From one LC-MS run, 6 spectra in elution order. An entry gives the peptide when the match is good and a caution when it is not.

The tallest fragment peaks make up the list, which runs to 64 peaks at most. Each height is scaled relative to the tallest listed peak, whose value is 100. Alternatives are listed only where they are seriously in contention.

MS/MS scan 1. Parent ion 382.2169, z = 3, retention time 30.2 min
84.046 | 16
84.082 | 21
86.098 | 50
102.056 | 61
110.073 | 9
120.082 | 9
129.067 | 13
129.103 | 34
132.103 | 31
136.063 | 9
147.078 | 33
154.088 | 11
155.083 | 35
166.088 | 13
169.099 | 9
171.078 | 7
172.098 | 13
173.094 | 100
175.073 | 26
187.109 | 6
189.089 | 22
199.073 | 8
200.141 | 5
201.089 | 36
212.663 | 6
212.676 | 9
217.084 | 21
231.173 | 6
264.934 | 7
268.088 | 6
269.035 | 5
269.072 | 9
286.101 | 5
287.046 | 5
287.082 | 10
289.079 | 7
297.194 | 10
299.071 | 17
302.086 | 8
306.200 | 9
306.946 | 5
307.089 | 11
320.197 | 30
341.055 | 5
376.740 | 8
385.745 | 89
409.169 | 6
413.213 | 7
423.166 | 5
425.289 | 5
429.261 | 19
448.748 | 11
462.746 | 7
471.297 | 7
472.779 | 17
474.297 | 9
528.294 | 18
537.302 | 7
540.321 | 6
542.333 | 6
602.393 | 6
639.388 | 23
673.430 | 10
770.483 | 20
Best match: AESSPAKKDVL
Match confidence: very strong, 99%
Backbone bonds with an ion: 9 of 10
Protein's organism: Homo sapiens
Fragment matches:
132.103  y1
231.173  y2
474.297  y4
602.393  y5
673.430  y6
770.483  y7
385.745  y7++
429.261  y8++
472.779  y9++
537.302  y10++
201.089  b2
376.740  y7-H2O++
528.294  y10-H2O++
173.094  a2
147.078  SS-CO internal
169.099  PA internal
175.073  SS internal
189.089  ES-CO internal
199.073  ES-H2O internal
200.141  AK internal
217.084  ES internal
297.194  PAK internal
425.289  PAKK internal
471.297  KKDV internal
540.321  PAKKD internal
639.388  PAKKDV internal
84.046  E-H2O immonium
84.082  K-NH3 immonium
86.098  L/I immonium
102.056  E immonium

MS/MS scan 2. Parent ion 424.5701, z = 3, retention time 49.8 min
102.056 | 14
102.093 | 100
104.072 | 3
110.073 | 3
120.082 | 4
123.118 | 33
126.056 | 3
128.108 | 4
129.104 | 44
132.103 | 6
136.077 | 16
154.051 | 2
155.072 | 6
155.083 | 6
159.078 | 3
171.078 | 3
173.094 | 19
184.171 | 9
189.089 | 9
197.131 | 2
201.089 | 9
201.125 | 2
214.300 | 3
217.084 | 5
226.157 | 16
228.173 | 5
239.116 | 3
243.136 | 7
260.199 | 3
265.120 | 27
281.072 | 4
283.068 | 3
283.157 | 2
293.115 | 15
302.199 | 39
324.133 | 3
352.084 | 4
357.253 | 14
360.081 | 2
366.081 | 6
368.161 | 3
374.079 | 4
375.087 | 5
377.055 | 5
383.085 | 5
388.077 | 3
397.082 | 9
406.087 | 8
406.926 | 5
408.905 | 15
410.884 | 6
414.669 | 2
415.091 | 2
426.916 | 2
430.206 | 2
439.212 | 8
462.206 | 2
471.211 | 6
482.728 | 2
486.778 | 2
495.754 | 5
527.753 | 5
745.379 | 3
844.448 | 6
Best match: AEVKVDGSEPKL
Match confidence: strong, 90%
Backbone bonds with an ion: 7 of 11
Protein's organism: Homo sapiens
Fragment matches:
132.103  y1
260.199  y2
357.253  y3
745.379  y7
844.448  y8
486.778  y9++
201.089  b2
173.094  a2
102.056  E immonium

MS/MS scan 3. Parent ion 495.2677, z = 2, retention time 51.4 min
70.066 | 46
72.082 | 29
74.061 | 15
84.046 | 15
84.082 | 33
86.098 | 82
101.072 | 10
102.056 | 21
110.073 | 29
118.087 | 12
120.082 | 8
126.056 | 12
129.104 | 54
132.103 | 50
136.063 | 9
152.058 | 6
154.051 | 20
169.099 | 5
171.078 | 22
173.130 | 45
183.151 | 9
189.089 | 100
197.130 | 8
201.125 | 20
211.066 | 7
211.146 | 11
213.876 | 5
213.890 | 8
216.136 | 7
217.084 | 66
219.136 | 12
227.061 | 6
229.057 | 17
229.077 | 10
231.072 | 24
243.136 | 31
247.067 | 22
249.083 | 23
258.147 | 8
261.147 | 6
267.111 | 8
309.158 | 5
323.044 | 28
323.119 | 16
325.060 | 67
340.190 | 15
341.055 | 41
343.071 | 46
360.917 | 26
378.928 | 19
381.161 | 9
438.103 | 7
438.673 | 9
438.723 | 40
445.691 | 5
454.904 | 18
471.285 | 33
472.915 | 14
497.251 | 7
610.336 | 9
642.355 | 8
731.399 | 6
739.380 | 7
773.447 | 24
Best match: SESSKPIEL
Match confidence: very strong, 99%
Backbone bonds with an ion: 4 of 8
Protein's organism: Homo sapiens
Fragment matches:
132.103  y1
261.147  y2
471.285  y4
773.447  y7
217.084  b2
243.136  y2-H2O
189.089  a2
340.190  PIE internal
70.066  P immonium
84.046  E-H2O immonium
84.082  K-NH3 immonium
86.098  L/I immonium
102.056  E immonium

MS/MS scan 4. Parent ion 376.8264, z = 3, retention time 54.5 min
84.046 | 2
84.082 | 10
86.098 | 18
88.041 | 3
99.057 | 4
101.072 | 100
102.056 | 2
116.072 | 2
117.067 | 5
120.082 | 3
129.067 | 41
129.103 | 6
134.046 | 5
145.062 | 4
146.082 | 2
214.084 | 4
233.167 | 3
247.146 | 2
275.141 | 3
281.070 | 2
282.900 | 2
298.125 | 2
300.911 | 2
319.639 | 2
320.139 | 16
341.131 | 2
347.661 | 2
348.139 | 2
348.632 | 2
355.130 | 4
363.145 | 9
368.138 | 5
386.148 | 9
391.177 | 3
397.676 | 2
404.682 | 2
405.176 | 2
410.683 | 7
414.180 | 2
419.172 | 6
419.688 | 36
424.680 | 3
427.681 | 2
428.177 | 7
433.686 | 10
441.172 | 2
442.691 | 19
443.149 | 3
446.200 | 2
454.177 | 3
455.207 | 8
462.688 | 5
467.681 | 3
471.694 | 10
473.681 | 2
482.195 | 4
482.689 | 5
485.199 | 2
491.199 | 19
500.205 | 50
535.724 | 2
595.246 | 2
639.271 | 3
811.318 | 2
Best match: DM(ox)VEFQAGSE
Match confidence: weak, 60%
Runners-up: TAQFM(ox)EAADE - very weak, 5%
The fragments do not clearly separate these candidates.
Fragment matches under the best match:
363.145  y4
491.199  b4
88.041  a1
84.046  E-H2O immonium
101.072  Q immonium
102.056  E immonium
120.082  F immonium

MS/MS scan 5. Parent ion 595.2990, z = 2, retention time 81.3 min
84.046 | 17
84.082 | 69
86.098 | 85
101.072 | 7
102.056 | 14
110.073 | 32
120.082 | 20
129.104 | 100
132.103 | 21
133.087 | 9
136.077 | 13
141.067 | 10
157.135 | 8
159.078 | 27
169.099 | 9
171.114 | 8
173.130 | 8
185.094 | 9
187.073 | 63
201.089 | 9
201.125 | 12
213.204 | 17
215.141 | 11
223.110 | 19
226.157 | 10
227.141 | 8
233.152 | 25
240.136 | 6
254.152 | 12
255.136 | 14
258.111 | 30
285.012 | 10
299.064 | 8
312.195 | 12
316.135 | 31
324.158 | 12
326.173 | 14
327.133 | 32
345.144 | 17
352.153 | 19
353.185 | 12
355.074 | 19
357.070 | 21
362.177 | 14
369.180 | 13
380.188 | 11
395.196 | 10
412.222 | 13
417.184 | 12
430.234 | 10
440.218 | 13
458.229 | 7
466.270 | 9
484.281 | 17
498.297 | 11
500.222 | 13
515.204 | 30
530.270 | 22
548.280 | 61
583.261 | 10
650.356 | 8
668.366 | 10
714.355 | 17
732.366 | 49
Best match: GEASLPSPAM(ox)TL
Match confidence: very strong, 99%
Backbone bonds with an ion: 8 of 11
Protein's organism: Homo sapiens
Fragment matches:
132.103  y1
233.152  y2
380.188  y3
548.280  y5
732.366  y7
187.073  b2
258.111  b3
345.144  b4
458.229  b5
215.141  y2-H2O
362.177  y3-H2O
484.281  y5-CH4SO
530.270  y5-H2O
668.366  y7-CH4SO
714.355  y7-H2O
327.133  b4-H2O
440.218  b5-H2O
159.078  a2
430.234  a5
316.135  PAM(ox) internal
353.185  PSPA internal
417.184  PAM(ox)T internal
500.222  PSPAM(ox) internal
84.046  E-H2O immonium
86.098  L/I immonium
102.056  E immonium

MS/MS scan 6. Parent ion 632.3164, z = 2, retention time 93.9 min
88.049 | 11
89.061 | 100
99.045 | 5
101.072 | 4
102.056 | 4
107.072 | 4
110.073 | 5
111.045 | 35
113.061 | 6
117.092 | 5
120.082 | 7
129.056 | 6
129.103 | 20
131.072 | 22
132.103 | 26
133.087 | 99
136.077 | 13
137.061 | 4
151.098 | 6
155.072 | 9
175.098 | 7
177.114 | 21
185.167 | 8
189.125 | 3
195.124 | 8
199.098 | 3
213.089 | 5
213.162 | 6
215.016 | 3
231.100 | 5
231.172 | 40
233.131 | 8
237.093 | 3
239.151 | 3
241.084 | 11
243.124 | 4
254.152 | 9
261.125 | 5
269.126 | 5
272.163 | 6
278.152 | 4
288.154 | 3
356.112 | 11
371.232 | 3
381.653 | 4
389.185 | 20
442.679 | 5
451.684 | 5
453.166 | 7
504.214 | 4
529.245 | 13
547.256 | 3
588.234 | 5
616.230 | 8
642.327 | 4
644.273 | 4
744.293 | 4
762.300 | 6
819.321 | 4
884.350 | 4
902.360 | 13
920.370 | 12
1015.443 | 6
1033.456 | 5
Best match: EEDPYQGTIVL
Match confidence: very strong, 99%
Backbone bonds with an ion: 5 of 10
Protein's organism: Homo sapiens
Fragment matches:
132.103  y1
231.172  y2
762.300  b6
819.321  b7
920.370  b8
1033.456  b9
213.162  y2-H2O
241.084  b2-H2O
356.112  b3-H2O
453.166  b4-H2O
616.230  b5-H2O
744.293  b6-H2O
902.360  b8-H2O
1015.443  b9-H2O
102.056  a1
231.100  a2
254.152  GTI-H2O internal
272.163  GTI internal
371.232  GTIV internal
389.185  PYQ internal
504.214  DPYQ internal
547.256  PYQGT internal
101.072  Q immonium
136.077  Y immonium

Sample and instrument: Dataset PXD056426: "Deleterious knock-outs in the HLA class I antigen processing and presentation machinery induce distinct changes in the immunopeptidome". The origin of the sample is Homo sapiens. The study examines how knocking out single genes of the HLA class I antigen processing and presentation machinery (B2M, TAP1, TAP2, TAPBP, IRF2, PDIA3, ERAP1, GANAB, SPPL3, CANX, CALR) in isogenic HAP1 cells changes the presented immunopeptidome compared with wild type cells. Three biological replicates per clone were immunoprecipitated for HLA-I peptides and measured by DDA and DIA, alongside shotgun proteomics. Sample conditions: strain: HAP1; material: cultured cells; extract: HLA class I immunopeptides (W6/32 immunoprecipitation). The analysis was done without digesting the sample with a protease. The spectra come from Q Exactive HF, and fragmentation was by HCD.